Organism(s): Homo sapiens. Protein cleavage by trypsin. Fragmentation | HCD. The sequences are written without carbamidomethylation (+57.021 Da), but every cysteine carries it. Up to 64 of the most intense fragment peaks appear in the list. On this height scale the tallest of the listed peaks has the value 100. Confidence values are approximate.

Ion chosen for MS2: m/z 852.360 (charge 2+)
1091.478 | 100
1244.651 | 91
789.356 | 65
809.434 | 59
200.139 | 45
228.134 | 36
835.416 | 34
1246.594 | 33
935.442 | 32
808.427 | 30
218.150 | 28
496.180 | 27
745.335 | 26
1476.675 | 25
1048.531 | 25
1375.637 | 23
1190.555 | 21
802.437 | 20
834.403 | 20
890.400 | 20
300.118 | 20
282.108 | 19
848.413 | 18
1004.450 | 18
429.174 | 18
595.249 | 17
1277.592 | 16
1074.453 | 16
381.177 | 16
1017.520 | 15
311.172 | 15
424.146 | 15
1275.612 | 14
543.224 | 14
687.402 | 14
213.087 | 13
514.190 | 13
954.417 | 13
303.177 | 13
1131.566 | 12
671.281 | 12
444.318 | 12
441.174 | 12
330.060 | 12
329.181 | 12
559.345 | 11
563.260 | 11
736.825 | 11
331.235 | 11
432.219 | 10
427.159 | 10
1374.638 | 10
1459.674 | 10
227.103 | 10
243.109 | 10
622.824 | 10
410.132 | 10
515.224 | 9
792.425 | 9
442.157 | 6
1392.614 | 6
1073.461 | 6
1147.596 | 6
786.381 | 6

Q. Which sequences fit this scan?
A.
1. [Carbamyl]-GNPDSVSNTPEMEQR	probable

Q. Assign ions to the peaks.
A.
282.108: PDS-H2O internal
300.118: PDS internal
303.177: y2
410.132: b4-NH3
427.159: b4
432.219: y3
496.180: b5-H2O
514.190: b5
563.260: y4
595.249: b6-H2O
736.825: y13-NH3²⁺
745.335: y13²⁺
789.356: y6
890.400: y7
1004.450: y8
1073.461: y9-H2O
1074.453: y9-NH3
1091.478: y9
1190.555: y10
1277.592: y11
1392.614: y12